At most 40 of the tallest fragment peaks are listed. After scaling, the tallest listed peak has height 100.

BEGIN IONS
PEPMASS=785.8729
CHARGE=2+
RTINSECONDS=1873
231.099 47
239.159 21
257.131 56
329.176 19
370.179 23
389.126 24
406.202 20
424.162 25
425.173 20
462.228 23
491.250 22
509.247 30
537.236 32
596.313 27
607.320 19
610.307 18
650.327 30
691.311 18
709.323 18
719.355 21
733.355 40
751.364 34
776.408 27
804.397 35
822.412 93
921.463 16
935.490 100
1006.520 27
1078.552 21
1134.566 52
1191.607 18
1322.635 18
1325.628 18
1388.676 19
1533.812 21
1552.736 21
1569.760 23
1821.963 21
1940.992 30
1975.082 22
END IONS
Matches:
  GDHGGIITAIAQGMET (very likely, 90%)
Modified residues: none | Molecular formula: C65H107N19O24S | Precursor mass error: -9.2 ppm | Explained intensity: 48% | Protein match: Sortilin-related receptor (SORL1, Q92673) | Residues: 543-558 | Species: Homo sapiens
Identified fragments:
231.099: y2-H2O
424.162: b5
509.247: a6
537.236: b6
596.313: b13^2+
650.327: b7
733.355: b8-H2O
751.364: b8
804.397: b9-H2O
822.412: b9
935.490: b10
1006.520: b11
1191.607: b13
1322.635: b14

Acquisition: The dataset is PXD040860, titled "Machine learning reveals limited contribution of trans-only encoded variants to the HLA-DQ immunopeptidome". The sample material stems from Homo sapiens. Conditions of this sample: run type: fraction series; strain: IHW09052; material: HLA-homozygous B lymphoblastoid cells; medium: RPMI with 15% fetal bovine serum and sodium pyruvate; extract: HLA-DQ-bound peptides (SPVL3 antibody affinity eluate); fraction: RP-HPLC fraction 24. The samples were not digested with a protease. Mass spectrometer used: TripleTOF 5600.